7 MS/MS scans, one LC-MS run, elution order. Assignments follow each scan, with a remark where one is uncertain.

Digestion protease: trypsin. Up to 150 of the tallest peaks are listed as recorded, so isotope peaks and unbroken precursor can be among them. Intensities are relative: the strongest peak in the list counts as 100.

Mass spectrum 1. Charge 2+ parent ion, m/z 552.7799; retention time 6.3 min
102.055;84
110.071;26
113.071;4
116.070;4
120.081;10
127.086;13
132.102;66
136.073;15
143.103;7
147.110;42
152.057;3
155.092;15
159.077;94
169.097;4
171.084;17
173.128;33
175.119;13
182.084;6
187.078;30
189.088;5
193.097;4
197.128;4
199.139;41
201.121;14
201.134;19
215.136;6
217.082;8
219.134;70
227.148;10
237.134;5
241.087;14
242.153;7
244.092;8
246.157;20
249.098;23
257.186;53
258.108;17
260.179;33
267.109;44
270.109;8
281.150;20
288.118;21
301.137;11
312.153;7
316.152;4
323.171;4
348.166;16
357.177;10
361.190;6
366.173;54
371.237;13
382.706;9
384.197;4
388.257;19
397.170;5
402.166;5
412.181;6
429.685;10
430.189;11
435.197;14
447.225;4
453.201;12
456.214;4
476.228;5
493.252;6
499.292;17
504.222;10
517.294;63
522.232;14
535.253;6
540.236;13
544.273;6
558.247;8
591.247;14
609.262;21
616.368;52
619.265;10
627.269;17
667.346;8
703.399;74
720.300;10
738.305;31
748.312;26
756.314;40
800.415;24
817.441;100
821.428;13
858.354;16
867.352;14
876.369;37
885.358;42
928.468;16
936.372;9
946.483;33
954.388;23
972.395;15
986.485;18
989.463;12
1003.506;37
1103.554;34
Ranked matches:
1. TGENSVEQIK 0.99
Calculated monoisotopic mass: 1103.5459 Da | Backbone bonds with an ion: 8 of 9 | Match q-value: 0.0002 | Termini: one end was not made by the enzyme
Ions assigned:
147.11  y1
388.26  y3
517.29  y4
616.37  y5
703.40  y6
817.44  y7
946.48  y8
1003.51  y9
159.08  b2
288.12  b3
402.17  b4
499.29  y4-H2O
800.42  y7-NH3
928.47  y8-H2O
986.49  y9-NH3
493.25  y9-H2O++
270.11  b3-H2O
544.27  prec-NH3++
316.15  int(SVE)
357.18  int(VEQ)
102.06  imm. E

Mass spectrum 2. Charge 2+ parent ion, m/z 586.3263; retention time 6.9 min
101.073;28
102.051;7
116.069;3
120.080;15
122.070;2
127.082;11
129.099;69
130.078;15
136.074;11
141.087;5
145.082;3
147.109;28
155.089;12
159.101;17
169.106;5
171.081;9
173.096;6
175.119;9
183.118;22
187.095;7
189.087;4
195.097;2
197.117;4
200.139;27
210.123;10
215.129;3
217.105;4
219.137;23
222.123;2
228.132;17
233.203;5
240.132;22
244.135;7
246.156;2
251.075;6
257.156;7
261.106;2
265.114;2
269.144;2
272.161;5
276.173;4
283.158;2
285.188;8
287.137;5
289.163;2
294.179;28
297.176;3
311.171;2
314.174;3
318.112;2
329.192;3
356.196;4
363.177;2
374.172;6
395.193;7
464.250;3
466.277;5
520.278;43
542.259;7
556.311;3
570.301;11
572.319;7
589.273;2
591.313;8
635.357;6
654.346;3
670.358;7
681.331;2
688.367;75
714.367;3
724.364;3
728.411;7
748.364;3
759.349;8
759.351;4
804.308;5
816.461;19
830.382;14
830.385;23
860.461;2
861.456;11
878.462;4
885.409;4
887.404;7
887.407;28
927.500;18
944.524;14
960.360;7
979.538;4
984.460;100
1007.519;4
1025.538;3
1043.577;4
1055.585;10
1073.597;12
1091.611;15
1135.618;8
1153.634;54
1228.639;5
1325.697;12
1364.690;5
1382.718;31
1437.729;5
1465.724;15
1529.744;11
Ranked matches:
1. QVQKPAPEFK 0.99
Calculated monoisotopic mass: 1170.6397 Da | Backbone bonds with an ion: 8 of 9 | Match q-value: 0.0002 | Termini: one end was not made by the enzyme
Ions assigned:
294.18  y2
520.28  y4
591.31  y5
688.37  y6
816.46  y7
944.52  y8
1043.58  y9
228.13  b2
356.20  b3
878.46  b8
1025.54  b9
276.17  y2-H2O
670.36  y6-H2O
927.50  y8-NH3
464.25  y8-NH3++
210.12  b2-H2O
466.28  b4-H2O
635.36  b6-NH3
860.46  b8-H2O
861.46  b8-NH3
1007.52  b9-H2O
200.14  a2
374.17  int(PEF)
395.19  int(PAPE)
542.26  int(PAPEF)
120.08  imm. F

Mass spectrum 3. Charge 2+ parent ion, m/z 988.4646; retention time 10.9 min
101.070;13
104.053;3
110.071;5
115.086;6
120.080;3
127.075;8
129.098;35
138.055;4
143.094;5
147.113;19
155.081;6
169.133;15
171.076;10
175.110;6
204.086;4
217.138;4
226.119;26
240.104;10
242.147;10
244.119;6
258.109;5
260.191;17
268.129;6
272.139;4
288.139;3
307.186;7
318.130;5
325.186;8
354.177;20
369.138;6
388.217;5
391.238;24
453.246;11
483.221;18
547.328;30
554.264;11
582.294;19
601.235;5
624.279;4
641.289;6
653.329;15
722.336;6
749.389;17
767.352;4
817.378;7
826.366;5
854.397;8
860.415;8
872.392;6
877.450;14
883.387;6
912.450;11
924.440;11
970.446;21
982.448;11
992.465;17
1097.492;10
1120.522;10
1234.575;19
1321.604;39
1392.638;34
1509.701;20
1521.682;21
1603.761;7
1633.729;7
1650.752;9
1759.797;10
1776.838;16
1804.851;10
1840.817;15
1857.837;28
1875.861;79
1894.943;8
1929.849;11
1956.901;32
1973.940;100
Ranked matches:
1. VPQQEASNQDQSDGVMIK via the M+2 peak 0.99
Calculated monoisotopic mass: 1972.9160 Da | Backbone bonds with an ion: 12 of 17 | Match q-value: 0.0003
Ions assigned:
147.11  y1
391.24  y3
547.33  y5
749.39  y7
877.45  y8
992.47  y9
1120.52  y10
1234.58  y11
1321.60  y12
1392.64  y13
1521.68  y14
325.19  b3
453.25  b4
582.29  b5
653.33  b6
854.40  b8
982.45  b9
1097.49  b10
860.42  y8-NH3
1759.80  y16-H2O
1857.84  y17-NH3
722.34  b7-H2O
169.13  a2
288.14  int(GVM)
354.18  int(PQQ)
483.22  int(PQQE)
641.29  int(PQQEAS)
101.07  imm. Q
104.05  imm. M

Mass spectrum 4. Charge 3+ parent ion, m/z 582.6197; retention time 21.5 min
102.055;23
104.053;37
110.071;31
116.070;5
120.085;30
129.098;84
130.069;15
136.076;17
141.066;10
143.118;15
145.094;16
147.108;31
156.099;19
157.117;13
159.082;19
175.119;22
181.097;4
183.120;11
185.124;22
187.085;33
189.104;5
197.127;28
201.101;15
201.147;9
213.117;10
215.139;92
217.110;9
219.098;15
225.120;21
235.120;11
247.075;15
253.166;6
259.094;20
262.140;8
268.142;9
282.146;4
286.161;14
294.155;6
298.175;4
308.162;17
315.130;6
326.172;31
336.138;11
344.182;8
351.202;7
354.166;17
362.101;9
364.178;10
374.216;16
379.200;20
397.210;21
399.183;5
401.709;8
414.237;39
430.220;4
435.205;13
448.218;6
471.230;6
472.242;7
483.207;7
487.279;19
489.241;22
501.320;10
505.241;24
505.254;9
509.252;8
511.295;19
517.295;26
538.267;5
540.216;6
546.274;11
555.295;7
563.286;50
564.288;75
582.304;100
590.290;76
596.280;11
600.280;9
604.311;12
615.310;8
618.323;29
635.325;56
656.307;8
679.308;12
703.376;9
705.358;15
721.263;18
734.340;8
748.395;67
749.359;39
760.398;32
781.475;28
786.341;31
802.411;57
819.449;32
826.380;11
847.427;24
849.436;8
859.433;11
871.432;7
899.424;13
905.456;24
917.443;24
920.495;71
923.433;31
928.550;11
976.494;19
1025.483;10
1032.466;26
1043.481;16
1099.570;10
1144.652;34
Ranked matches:
1. VFSHQ(deam)ADLSGITDQAR 0.85
2. something else 0.15
Calculated monoisotopic mass: 1744.8380 Da | Backbone bonds with an ion: 11 of 15 | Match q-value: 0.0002
Ions assigned:
175.12  y1
374.22  y3
489.24  y4
590.29  y5
703.38  y6
760.40  y7
847.43  y8
538.27  y10++
471.23  b4
600.28  b5
786.34  b7
899.42  b8
1043.48  b10
472.24  y9-NH3++
1025.48  b10-H2O
871.43  a8
110.07  imm. H

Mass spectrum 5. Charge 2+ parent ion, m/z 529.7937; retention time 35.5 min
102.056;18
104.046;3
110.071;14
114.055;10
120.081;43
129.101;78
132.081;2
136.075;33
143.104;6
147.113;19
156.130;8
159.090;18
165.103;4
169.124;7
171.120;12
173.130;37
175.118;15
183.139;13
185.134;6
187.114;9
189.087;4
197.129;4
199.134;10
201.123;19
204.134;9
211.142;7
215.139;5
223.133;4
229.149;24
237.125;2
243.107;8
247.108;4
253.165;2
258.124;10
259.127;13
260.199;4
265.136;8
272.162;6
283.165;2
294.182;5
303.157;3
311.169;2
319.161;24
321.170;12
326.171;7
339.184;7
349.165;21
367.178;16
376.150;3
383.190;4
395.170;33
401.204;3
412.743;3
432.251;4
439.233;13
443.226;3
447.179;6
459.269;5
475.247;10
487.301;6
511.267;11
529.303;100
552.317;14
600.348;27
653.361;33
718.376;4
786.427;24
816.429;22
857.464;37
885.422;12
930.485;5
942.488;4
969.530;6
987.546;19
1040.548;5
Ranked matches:
1. SIAWAPSIGR via the M+1 peak 0.99
Calculated monoisotopic mass: 1056.5716 Da | Backbone bonds with an ion: 4 of 9 | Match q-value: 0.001
Ions assigned:
175.12  y1
600.35  y6
786.43  y7
857.46  y8
201.12  b2
272.16  b3
511.27  b5-H2O
173.13  a2
159.09  imm. W

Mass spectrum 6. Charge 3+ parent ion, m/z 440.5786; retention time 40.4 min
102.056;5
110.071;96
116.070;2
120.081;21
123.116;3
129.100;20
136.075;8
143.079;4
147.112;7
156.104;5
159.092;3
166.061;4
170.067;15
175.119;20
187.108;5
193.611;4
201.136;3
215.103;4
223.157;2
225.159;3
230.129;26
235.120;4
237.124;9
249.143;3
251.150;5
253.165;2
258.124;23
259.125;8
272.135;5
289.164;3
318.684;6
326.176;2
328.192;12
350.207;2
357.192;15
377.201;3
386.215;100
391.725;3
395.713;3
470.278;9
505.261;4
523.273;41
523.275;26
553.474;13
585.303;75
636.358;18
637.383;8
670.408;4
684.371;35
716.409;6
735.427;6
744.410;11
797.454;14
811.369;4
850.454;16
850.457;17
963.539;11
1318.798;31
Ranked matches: no peptide assigned

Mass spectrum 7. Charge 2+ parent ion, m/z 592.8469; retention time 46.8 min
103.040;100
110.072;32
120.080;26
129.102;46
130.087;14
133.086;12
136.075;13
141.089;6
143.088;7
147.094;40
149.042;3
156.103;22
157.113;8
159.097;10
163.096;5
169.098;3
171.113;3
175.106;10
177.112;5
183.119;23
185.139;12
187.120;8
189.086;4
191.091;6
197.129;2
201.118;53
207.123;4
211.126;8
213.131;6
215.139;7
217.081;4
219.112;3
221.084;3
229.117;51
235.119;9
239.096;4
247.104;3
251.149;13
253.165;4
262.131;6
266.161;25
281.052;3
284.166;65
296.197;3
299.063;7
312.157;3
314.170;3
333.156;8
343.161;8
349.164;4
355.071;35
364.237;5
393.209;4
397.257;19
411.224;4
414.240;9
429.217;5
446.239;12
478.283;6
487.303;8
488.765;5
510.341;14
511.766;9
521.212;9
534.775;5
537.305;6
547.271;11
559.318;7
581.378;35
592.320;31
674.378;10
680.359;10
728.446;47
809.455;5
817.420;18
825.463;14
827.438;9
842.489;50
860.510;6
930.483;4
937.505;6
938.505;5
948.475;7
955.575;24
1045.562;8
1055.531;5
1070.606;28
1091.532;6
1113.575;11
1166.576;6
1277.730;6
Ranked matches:
1. LDLNFALIHK via the M+1 peak 0.99
Calculated monoisotopic mass: 1182.6761 Da | Backbone bonds with an ion: 7 of 9 | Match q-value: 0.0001
Ions assigned:
397.26  y3
510.34  y4
581.38  y5
728.45  y6
842.49  y7
955.58  y8
1070.61  y9
229.12  b2
129.10  y1-H2O
130.09  y1-NH3
266.16  y2-H2O
825.46  y7-NH3
333.16  int(NFA)
343.16  int(DLN)
364.24  int(LIH)
446.24  int(LNFA)
110.07  imm. H
120.08  imm. F